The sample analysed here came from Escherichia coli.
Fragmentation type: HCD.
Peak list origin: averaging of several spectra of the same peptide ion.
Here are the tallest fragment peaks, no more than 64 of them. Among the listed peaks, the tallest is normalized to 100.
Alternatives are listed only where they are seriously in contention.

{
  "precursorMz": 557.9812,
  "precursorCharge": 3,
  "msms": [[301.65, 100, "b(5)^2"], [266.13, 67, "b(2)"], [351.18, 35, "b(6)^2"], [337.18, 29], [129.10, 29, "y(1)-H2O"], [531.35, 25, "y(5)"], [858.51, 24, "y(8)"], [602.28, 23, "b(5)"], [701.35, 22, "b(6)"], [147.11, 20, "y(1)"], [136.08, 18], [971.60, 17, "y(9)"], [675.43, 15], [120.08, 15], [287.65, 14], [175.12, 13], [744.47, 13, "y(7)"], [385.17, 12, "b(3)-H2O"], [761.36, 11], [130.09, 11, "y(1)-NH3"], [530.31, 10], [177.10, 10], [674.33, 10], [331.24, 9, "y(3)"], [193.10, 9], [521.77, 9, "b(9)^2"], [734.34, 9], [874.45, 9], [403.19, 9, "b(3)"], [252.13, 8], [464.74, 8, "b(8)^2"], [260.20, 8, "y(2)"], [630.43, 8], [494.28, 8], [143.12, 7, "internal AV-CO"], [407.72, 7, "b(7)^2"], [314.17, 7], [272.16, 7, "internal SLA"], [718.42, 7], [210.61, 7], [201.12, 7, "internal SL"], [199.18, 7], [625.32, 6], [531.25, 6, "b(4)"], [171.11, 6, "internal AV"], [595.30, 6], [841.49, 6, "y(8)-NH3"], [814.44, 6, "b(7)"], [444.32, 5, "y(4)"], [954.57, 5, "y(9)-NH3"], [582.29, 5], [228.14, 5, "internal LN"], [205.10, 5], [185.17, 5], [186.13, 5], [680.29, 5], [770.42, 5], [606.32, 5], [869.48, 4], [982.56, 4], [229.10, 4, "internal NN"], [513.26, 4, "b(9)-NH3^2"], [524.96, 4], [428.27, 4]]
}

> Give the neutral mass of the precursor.
Neutral mass = 3 × (m/z − 1.00728) = 1670.922 Da.

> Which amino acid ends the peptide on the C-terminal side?
Lysine, written K.

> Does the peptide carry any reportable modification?
No, there is none to report.

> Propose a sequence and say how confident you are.
HQHQAVLNNVSLALK
Confidence: 0.99

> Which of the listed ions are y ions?
y1, y2, y3, y4, y5, y7, y8 and y9.